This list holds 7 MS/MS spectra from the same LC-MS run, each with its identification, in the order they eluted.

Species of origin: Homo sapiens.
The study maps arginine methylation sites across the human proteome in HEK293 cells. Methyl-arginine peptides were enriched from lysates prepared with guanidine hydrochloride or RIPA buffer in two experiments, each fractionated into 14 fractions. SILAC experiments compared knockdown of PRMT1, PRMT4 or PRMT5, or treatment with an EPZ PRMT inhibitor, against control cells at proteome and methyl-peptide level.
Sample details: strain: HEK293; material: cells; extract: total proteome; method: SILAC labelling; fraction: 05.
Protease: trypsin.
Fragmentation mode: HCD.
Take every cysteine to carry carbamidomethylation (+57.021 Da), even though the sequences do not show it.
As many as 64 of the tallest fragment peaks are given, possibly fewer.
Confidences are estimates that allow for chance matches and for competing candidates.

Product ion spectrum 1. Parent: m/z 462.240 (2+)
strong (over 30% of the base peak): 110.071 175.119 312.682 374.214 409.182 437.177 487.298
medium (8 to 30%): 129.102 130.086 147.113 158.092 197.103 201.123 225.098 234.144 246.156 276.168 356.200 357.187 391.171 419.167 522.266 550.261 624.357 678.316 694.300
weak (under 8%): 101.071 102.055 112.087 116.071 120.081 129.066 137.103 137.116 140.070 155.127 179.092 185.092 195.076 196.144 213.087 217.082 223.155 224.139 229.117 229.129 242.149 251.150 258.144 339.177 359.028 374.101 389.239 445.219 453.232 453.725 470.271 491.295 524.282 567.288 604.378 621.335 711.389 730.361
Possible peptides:
  [-17.0265]-QTSHLQAR | 90%
Molecular formula: C38H62N14O13; Calculated monoisotopic mass: 922.4621 Da; Explained intensity: 72%
Peak labels: {"487.298": "y4", "374.214": "y3", "110.071": "immonium H", "409.182": "a4", "437.177": "b4", "312.682": "y5^2", "175.119": "y1", "246.156": "y2", "624.357": "y5", "522.266": "a5", "550.261": "b5", "356.200": "y6^2", "419.167": "b4-18", "197.103": "SH-28 internal", "225.098": "SH internal", "678.316": "b6", "357.187": "y3-17", "158.092": "y1-17", "711.389": "y6", "101.071": "immonium Q", "453.232": "prec-18^2", "470.271": "y4-17", "453.725": "prec-17^2", "229.129": "y2-17", "223.155": "HL-28 internal", "185.092": "a2", "242.149": "LQ internal", "112.087": "immonium R-17", "251.150": "HL internal", "195.076": "b2-18", "213.087": "b2"}

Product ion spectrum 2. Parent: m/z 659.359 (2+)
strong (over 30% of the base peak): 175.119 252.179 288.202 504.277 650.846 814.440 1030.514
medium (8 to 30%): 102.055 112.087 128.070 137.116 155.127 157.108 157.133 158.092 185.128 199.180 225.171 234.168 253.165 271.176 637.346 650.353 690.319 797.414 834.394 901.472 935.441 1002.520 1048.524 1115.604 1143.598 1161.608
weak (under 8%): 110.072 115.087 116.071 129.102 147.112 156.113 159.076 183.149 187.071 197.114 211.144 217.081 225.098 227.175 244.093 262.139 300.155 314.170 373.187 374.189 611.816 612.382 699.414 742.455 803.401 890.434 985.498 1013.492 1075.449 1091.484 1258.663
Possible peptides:
  RLITGASDSELR | 99%
Molecular formula: C54H96N18O20; Calculated monoisotopic mass: 1316.7048 Da; Explained intensity: 75%
Peak labels: {"288.202": "y2", "504.277": "y4", "650.846": "prec-17^2", "814.440": "b8", "1030.514": "b10", "175.119": "y1", "252.179": "b2-18", "1002.520": "a10", "199.180": "LI-28 internal", "1161.608": "y11", "650.353": "prec-18^2", "1048.524": "y10", "935.441": "y9", "157.108": "y1-18", "271.176": "y2-17", "797.414": "b8-17", "158.092": "y1-17", "1143.598": "b11", "102.055": "immonium E", "901.472": "b9", "834.394": "y8", "253.165": "b2-17", "112.087": "immonium R-17", "1115.604": "a11", "1013.492": "b10-17", "612.382": "b6", "159.076": "TG internal", "227.175": "LI internal", "217.081": "SE internal", "699.414": "b7"}

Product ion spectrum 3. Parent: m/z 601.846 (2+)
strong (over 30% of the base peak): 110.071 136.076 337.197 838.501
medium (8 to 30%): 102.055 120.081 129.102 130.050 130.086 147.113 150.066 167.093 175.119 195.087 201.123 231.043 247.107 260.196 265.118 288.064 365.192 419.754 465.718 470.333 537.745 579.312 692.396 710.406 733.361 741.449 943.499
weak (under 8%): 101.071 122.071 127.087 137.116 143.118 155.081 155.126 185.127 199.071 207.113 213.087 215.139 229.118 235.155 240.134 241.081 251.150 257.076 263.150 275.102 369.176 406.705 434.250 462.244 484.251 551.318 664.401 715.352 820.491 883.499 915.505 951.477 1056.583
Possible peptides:
  GLGHPPSSPLLK | 90%
Molecular formula: C55H91N15O15; Calculated monoisotopic mass: 1201.6819 Da; Explained intensity: 58%
Peak labels: {"838.501": "y8", "337.197": "a4", "110.071": "immonium H", "129.102": "y1-18", "365.192": "b4", "167.093": "GH-28 internal", "147.113": "y1", "741.449": "y7", "130.086": "y1-17", "943.499": "b10", "419.754": "y8^2", "579.312": "PPSSPL internal", "470.333": "y4", "260.196": "y2", "733.361": "b8", "195.087": "GH internal", "820.491": "y8-18", "369.176": "PPSS internal", "462.244": "b5", "143.118": "a2", "715.352": "b8-18", "1056.583": "b11", "915.505": "a10", "434.250": "a5", "406.705": "b9-18^2"}

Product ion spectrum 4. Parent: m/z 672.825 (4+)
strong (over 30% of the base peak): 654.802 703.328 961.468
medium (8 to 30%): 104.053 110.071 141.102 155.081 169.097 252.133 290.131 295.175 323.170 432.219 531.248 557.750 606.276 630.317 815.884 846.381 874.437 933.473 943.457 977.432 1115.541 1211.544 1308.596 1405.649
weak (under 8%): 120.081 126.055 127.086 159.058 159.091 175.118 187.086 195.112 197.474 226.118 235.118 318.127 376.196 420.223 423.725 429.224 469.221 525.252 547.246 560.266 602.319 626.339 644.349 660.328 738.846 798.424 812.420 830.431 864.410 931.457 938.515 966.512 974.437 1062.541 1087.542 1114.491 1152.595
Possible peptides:
  MWGRVPFSPGPAPPPHMGELDQER | 99%
Molecular formula: C120H178N34O33S2; Calculated monoisotopic mass: 2687.2737 Da; Explained intensity: 85%
Peak labels: {"703.328": "y12^2", "654.802": "y11^2", "961.468": "b8", "1211.544": "y10", "977.432": "y8", "1308.596": "y11", "933.473": "a8", "943.457": "b8-18", "606.276": "y10^2", "432.219": "y3", "155.081": "PG internal", "874.437": "b7", "104.053": "immonium M", "290.131": "a2", "557.750": "y9^2", "323.170": "PGPA internal", "1405.649": "y12", "110.071": "immonium H", "1115.541": "b10", "141.102": "PA-28 internal", "169.097": "PA internal", "531.248": "b4", "815.884": "y15^2", "630.317": "b5", "252.133": "PGP internal", "1114.491": "y9", "469.221": "y12^3", "159.091": "immonium W", "175.118": "y1", "864.410": "y16^2", "660.328": "y5", "235.118": "PH internal", "420.223": "PGPAP internal", "738.846": "y13^2", "127.086": "PG-28 internal", "318.127": "b2", "226.118": "GPA internal", "195.112": "PP internal", "525.252": "y14^3", "547.246": "y4", "120.081": "immonium F", "602.319": "a5", "429.224": "PPPH internal", "1087.542": "a10", "560.266": "PPPHM internal"}

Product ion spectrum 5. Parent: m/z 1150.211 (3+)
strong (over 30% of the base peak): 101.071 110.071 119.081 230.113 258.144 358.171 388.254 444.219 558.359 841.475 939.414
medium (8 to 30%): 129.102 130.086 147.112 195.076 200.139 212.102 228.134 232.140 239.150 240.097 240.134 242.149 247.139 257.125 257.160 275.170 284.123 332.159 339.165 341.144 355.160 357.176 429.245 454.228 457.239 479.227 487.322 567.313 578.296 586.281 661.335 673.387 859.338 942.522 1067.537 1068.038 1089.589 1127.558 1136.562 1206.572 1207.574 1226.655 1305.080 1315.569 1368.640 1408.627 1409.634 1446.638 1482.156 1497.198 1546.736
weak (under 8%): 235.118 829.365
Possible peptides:
  TQQVEQDMFAHPYQYELNHFTPADAVLQK | 99%
Molecular formula: C155H226N40O48S; Calculated monoisotopic mass: 3447.6194 Da; Explained intensity: 70%
Peak labels: {"230.113": "b2", "358.171": "b3", "841.475": "y8", "258.144": "y2-17", "388.254": "y3", "558.359": "y5", "101.071": "immonium Q", "110.071": "immonium H", "942.522": "y9", "1068.038": "y18^2 iso1", "275.170": "y2", "457.239": "b4", "257.160": "y2-18", "147.112": "y1", "1089.589": "y10", "129.102": "y1-18", "242.149": "LQ internal", "1067.537": "y18^2", "355.160": "PADA internal", "284.123": "PAD internal", "130.086": "y1-17", "454.228": "PADAV internal", "200.139": "QV-28 internal", "341.144": "b3-17", "1315.569": "b11", "357.176": "QVE internal", "487.322": "y4", "228.134": "QV internal", "586.281": "b5", "212.102": "b2-18", "339.165": "QVE-18 internal", "567.313": "PADAVL internal", "1226.655": "y11", "429.245": "a4", "673.387": "y6", "257.125": "QQ internal", "829.365": "b7", "235.118": "HP internal"}
Probable co-eluting peptide: IPAYFVTVSDPAVPPGEDPDGR [z=2] - y2 232.140, y4 444.219, y9 939.414, y12 1206.572, y14 1408.627

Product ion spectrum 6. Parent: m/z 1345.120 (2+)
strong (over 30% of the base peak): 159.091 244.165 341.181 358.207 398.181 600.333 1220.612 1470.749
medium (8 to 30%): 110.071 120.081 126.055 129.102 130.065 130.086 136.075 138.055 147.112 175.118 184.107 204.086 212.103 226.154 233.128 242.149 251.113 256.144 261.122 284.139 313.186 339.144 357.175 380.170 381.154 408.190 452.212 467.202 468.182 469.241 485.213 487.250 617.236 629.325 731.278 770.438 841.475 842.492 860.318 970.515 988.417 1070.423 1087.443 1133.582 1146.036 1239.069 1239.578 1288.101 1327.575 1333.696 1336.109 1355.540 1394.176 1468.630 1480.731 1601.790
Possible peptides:
  NPWSMDENLMHISYEAGILENPK as its M+1 isotope | 90%
Molecular formula: C118H178N30O38S2; Calculated monoisotopic mass: 2687.2360 Da; Explained intensity: 82%
Peak labels: {"244.165": "y2", "358.207": "y3", "1220.612": "y11", "159.091": "immonium W", "1470.749": "y13", "600.333": "y5", "398.181": "b3", "341.181": "y3-17", "841.475": "y8", "487.250": "y4", "147.112": "y1", "226.154": "y2-18", "770.438": "y7", "129.102": "y1-18", "1333.696": "y12", "381.154": "b3-17", "1355.540": "b11", "110.071": "immonium H", "1601.790": "y14", "970.515": "y9", "1087.443": "b9", "467.202": "b4-18", "485.213": "b4", "1468.630": "b12", "1336.109": "prec-17^2", "1239.578": "y21^2 iso1", "136.075": "immonium Y", "212.103": "b2", "617.236": "PWSMD internal", "1133.582": "y10", "380.170": "b3-18", "184.107": "a2", "860.318": "b7", "284.139": "PW internal", "130.086": "y1-17", "357.175": "ENL internal", "731.278": "b6", "988.417": "b17^2", "468.182": "b4-17", "1070.423": "b9-17", "242.149": "AGI internal", "469.241": "y4-18", "1146.036": "y20^2", "1239.069": "y21^2", "256.144": "PW-28 internal"}

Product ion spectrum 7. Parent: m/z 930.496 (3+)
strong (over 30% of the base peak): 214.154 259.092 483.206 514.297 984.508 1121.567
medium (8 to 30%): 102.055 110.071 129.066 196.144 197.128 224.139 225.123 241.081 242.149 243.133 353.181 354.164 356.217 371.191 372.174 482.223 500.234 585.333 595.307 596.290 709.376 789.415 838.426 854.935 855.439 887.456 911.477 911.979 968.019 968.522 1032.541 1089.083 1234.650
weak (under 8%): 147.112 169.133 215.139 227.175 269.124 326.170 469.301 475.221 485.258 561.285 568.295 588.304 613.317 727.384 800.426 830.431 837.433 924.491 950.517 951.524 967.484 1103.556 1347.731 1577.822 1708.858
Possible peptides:
  QIEELLELLMTEILHPSSQAPNGVK | 99%
Molecular formula: C123H205N31O40S; Calculated monoisotopic mass: 2788.4681 Da; Explained intensity: 89%
Peak labels: {"984.508": "y10", "214.154": "a2", "514.297": "y5", "483.206": "b4-17", "259.092": "EE internal", "1121.567": "y11", "354.164": "b3-17", "243.133": "IE internal", "596.290": "b5-17", "1234.650": "y12", "356.217": "ELL internal", "242.149": "b2", "110.071": "immonium H", "372.174": "IEE internal", "855.439": "b7", "225.123": "b2-17", "968.522": "b8", "911.979": "y17^2 iso1", "1032.541": "y19^2", "482.223": "b4-18", "500.234": "b4", "241.081": "EE-18 internal", "353.181": "b3-18", "585.333": "y6", "911.477": "y17^2", "854.935": "y16^2", "224.139": "b2-18", "102.055": "immonium E", "887.456": "y9", "595.307": "b5-18", "968.019": "y18^2", "1089.083": "y20^2", "371.191": "b3", "709.376": "b6-17", "789.415": "y15^2", "485.258": "IEEL internal", "837.433": "b7-18", "1347.731": "y13", "951.524": "b8-18 iso1", "950.517": "b8-18", "1577.822": "y15", "613.317": "b5", "475.221": "LMTE internal", "1103.556": "y11-18", "215.139": "IE-28 internal", "227.175": "LL internal", "469.301": "LLEL internal", "147.112": "y1", "561.285": "y11^2", "967.484": "y10-17", "924.491": "prec-18^3", "269.124": "PNG internal", "800.426": "y8", "1708.858": "y16"}